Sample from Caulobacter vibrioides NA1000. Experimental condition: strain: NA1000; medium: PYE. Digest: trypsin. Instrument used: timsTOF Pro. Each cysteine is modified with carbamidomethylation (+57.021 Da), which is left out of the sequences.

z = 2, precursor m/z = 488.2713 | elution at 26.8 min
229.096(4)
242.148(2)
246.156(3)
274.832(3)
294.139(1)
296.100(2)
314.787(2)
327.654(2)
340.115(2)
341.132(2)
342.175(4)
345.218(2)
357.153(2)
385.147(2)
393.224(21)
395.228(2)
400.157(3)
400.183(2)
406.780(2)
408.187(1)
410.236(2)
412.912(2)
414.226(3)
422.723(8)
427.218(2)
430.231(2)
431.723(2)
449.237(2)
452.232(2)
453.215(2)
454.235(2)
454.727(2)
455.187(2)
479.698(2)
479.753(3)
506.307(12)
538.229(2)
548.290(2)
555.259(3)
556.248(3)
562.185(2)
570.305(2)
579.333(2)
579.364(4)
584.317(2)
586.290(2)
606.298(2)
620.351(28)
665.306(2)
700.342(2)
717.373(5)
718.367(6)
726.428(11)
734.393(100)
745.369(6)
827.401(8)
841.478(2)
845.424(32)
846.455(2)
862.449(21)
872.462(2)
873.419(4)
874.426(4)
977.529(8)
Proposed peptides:
1) LQNNIFAR, 99%
Theoretical neutral mass: 974.5298 Da; Precursor error: -1.8 ppm; Explained intensity: 63%; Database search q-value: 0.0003; Protein match: Tetratricopeptide repeat family protein (CCNA_00141, A0A0H3C4K3); Residues: 190-197
Marked peaks:
734.39 → y6
845.42 → y7-NH3
620.35 → y5
862.45 → y7
393.22 → y3
506.31 → y4
717.37 → y6-NH3
342.18 → internal-NNI
246.16 → y2
479.75 → p-NH3(2+)
453.22 → b4-NH3
357.15 → internal-QNN
431.72 → y7(2+)
242.15 → b2